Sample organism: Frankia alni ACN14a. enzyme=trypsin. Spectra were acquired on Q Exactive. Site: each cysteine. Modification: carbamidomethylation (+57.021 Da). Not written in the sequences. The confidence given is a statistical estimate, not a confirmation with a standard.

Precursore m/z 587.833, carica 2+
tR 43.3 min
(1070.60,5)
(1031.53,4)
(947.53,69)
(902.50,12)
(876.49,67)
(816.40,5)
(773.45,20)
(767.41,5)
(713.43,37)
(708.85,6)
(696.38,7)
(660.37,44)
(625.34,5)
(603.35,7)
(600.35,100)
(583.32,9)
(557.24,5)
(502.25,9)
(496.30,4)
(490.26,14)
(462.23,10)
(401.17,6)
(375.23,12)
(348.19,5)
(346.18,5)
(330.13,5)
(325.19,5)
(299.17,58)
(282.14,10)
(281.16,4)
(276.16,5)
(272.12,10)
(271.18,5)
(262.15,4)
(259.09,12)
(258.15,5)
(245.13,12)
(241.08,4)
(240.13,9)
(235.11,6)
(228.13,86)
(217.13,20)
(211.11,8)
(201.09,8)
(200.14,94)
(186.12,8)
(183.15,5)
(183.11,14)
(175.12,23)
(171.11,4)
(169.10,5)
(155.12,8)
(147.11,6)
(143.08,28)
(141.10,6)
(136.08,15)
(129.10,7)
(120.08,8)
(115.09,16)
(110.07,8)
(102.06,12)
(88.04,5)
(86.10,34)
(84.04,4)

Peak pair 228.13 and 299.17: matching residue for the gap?
A gap of 71.04 fits alanine (A), residue mass 71.04.

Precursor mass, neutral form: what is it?
1173.651 Da, i.e. (m/z − 1.00728) × 2.

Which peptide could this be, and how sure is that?
NLAYLPAGVTR, 0.99

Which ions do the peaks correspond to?
175.12  y1 +R
375.23  y3 +VT
600.35  y6 +PAG
713.43  y7 +L
876.49  y8 +Y
947.53  y9 +A
228.13  b2 +NL
299.17  b3 +A
462.23  b4 +Y
583.32  y6-NH3
211.11  b2-NH3
281.16  b3-H2O
282.14  b3-NH3
200.14  a2
271.18  a3
141.10  int. PA-CO
169.10  int. PA
235.11  int. AY
240.13  int. GVT-H2O
258.15  int. GVT
325.19  int. PAGV
348.19  int. LAY
86.10  L/I immonium
136.08  Y immonium
Looks chimeric with: AAEELGIDLSR [z=2] - b2 143.08, y2 262.15, b3 272.12, b4 401.17, y4 490.26, y5 603.35, y6 660.37, y7 773.45, y8 902.50, y9 1031.53